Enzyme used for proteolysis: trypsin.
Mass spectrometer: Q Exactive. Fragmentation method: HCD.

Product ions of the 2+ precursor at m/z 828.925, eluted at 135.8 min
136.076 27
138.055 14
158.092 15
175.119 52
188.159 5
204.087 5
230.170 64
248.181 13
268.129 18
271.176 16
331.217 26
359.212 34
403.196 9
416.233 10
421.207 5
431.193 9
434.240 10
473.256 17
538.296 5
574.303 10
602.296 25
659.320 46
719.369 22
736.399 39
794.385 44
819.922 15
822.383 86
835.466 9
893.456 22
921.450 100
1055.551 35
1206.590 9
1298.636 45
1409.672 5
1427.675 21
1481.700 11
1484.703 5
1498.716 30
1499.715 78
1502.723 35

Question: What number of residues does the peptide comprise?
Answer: 13 residues in total.

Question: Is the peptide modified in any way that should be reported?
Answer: Yes, list a TMT 6/10/11-plex tag on the N-terminus.

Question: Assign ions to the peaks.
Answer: 136.076 Y immonium, 158.092 y1-NH3, 175.119 y1, 230.170 whole tag, 271.176 y2-NH3, 331.217 a1, 359.212 b1, 416.233 b2, 434.240 y3-NH3, 473.256 b3, 538.296 y4, 574.303 a4, 602.296 b4, 659.320 b5, 719.369 y6-NH3, 736.399 y6, 794.385 a6, 819.922 prec-H2O++, 822.383 b6, 835.466 y7, 893.456 a7, 921.450 b7, 1055.551 y9, 1206.590 b10, 1298.636 y12

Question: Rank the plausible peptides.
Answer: (tmt)-EGGEGYVPTSYLR (0.99)

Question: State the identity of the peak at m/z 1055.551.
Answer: m/z 1055.551 is y9: the last 9 residues (GYVPTSYLR), charge 1+.

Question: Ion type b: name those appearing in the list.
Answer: b1, b2, b3, b4, b5, b6, b7 and b10.